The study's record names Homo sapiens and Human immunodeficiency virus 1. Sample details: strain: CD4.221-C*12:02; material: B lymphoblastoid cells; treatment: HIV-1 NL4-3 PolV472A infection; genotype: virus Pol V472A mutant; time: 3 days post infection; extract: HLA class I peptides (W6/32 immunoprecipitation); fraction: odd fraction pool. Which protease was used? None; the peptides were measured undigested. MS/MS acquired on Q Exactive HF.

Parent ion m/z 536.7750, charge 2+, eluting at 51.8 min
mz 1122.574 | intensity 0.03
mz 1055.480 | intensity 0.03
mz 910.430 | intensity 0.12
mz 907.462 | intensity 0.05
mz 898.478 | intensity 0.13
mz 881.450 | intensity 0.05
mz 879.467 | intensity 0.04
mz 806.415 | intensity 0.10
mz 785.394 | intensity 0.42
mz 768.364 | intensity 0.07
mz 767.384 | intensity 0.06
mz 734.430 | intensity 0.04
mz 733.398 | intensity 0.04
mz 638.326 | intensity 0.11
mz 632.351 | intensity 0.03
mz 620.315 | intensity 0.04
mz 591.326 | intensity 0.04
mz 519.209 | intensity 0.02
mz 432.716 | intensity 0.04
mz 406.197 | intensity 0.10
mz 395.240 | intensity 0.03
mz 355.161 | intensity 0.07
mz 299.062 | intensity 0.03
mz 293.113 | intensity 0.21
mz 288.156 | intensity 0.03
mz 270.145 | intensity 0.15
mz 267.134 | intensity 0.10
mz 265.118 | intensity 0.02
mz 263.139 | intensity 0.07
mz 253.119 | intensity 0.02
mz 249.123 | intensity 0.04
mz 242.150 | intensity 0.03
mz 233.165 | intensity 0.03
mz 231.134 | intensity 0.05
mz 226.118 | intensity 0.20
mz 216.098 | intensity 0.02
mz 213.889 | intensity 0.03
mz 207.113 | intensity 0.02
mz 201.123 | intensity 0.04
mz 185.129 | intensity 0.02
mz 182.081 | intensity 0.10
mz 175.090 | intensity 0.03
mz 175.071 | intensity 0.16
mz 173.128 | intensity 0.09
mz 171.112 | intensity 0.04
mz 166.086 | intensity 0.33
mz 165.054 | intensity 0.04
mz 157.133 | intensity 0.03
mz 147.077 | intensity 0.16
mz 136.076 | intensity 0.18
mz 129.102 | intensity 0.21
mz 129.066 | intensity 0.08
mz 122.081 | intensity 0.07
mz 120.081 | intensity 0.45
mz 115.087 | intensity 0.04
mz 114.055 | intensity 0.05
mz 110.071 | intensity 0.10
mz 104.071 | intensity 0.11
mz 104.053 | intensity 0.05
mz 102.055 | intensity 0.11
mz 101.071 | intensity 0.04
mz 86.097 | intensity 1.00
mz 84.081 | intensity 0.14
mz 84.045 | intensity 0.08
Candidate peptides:
1) SSIFRTNTF (prob. 99%)
Theoretical neutral mass: 1071.5349 Da
Bonds covered: 6 of 8
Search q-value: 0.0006
Precursor neutral mass: 1071.535 Da
Residues the ladder does not order: T6-N7
Ions assigned: 166.086 -> y1 | 267.134 -> y2 | 638.326 -> y5 | 785.394 -> y6 | 898.478 -> y7 | 175.071 -> b2 | 288.156 -> b3 | 591.326 -> b5 | 806.415 -> b7 | 907.462 -> b8 | 249.123 -> y2-H2O | 620.315 -> y5-H2O | 767.384 -> y6-H2O | 768.364 -> y6-NH3 | 881.450 -> y7-NH3 | 270.145 -> b3-H2O | 147.077 -> a2 | 879.467 -> a8 | 173.128 -> int(SI-CO) | 201.123 -> int(SI) | 216.098 -> int(TN) | 86.097 -> imm. L/I | 120.081 -> imm. F